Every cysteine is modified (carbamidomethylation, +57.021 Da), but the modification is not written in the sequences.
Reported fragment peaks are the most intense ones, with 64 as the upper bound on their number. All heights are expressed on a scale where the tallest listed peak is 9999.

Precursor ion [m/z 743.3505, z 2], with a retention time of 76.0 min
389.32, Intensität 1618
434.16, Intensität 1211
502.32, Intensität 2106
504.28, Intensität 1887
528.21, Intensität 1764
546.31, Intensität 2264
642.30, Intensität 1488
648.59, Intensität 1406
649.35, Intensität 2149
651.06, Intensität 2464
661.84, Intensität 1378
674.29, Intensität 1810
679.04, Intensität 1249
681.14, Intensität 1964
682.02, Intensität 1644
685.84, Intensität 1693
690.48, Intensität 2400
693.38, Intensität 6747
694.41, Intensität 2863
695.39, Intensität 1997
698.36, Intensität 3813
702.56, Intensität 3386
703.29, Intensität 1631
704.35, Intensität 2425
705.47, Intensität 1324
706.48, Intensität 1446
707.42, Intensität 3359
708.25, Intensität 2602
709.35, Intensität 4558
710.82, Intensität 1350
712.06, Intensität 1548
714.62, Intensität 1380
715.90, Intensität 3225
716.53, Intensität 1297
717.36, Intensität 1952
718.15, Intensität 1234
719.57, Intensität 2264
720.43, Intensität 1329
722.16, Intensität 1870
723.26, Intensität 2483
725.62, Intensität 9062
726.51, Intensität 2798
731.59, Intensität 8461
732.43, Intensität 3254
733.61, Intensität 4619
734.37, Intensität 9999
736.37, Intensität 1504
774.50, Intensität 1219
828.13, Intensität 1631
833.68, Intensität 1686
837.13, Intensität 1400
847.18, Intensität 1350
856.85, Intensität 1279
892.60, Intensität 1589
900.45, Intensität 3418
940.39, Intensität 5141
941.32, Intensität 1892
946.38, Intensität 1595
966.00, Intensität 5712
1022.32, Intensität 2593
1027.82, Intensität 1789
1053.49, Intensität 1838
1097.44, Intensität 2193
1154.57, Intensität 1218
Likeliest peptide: DSETLCMFLLEK, 99%
Formula: C64H104N14O22S2; Theoretical neutral mass: 1484.6891 Da; Error: -1.8 ppm; Matched intensity: 22%; Bond coverage: 8 of 11; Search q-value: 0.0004; Neutral mass: 1484.686 Da; Order taken from the database: C6-M7, L10-K12
Peaks accounted for:
m/z 389.32: y3
m/z 502.32: y4
m/z 649.35: y5
m/z 940.39: y7
m/z 1053.49: y8
m/z 1154.57: y9
m/z 642.30: y10 2+
m/z 685.84: y11 2+
m/z 546.31: b5
m/z 837.13: b7
m/z 1097.44: b9
m/z 528.21: b5-H2O
m/z 734.37: precursor-H2O 2+
m/z 941.32: y7 iso1

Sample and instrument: Protease for the digest: trypsin. Ion dissociation was performed by CID. Fragment m/z values are accurate only to about 0.5.